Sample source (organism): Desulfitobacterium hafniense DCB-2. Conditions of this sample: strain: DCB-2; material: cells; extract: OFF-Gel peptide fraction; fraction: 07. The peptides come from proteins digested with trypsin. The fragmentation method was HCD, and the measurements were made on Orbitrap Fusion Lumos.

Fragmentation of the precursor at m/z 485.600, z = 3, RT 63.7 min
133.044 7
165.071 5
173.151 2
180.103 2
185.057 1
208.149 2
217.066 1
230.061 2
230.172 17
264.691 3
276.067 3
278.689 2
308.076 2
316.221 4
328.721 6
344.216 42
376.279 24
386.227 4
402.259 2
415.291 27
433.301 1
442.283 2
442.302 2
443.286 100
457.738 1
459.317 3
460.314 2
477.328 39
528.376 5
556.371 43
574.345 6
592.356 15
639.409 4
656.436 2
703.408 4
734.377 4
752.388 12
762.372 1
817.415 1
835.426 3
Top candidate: [TMT6plex]-NVIM[Oxidation]C[Carbamidomethyl]DTK[TMT6plex], near certain, 99%
Monoisotopic mass: 1453.7675 Da; Backbone bonds with an ion: 7 of 7; Neutral mass: 1453.778 Da; Residues whose order the peaks leave open: none
Ion assignments:
b2	443.286
b3	556.371
b1	344.216
y2	477.328
a2	415.291
y1	376.279
tag ion	230.172
y3	592.356
y4	752.388
imm. C(cam)	133.044
y3-18	574.345
a3	528.376
b4	703.408
y4-18	734.377
b4-64	639.409
a1	316.221
y2-18	459.317
y5-64	835.426
int. C[Carbamidomethyl]D	276.067
int. M[Oxidation]C[Carbamidomethyl]	308.076